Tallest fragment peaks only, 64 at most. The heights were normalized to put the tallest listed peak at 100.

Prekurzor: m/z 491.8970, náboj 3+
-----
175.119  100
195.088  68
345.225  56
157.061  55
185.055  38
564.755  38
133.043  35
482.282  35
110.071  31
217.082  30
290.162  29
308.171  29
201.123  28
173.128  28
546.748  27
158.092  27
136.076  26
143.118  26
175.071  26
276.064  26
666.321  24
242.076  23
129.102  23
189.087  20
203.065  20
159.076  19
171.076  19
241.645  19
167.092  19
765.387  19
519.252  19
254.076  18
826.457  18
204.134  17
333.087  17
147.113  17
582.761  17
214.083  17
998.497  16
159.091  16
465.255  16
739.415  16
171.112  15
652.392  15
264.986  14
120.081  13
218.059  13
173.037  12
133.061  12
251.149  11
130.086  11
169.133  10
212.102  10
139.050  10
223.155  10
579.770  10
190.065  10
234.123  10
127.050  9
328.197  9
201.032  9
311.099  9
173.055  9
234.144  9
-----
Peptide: ISDC[Carbamidomethyl]GDSSGLHGIR
P(correct): 99%
Modified residues: carbamidomethylation on C4; Mass error: +0.9 ppm; Share of listed intensity explained: 36%; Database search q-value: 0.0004; Protein match: Uncharacterized protein (MGAL_10B033211, A0A8B6CQ28); Protein positions: 63-76; Measured neutral mass: 1472.669 Da; Residues the ladder does not order: I1-S2, G5-D6, G9-L10, G12-I13
Peak labels:
175.119 → y1
345.225 → y3
482.282 → y4
241.645 → y4^2+
652.392 → y6
739.415 → y7
826.457 → y8
998.497 → y10
579.770 → y11^2+
201.123 → b2
158.092 → y1-17
328.197 → y3-17
465.255 → y4-17
173.128 → a2
308.171 → internal GLH
333.087 → internal DC[Carbamidomethyl]G
110.071 → imm(H)
133.043 → imm(C(cam))

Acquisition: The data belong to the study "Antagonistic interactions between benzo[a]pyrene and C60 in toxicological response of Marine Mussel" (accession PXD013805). The sample was taken from Mytilus galloprovincialis. Digestive gland homogenised in RIPA buffer; 100 µg protein digested by FASP with trypsin, STAGE-tip cleanup; nano RSLC separation, positive ESI on Orbitrap Velos Pro, data-dependent top-10 CID, label-free. The sample: material: digestive gland. The peptides result from digestion with trypsin. Mass spectrometer used: LTQ Orbitrap Velos.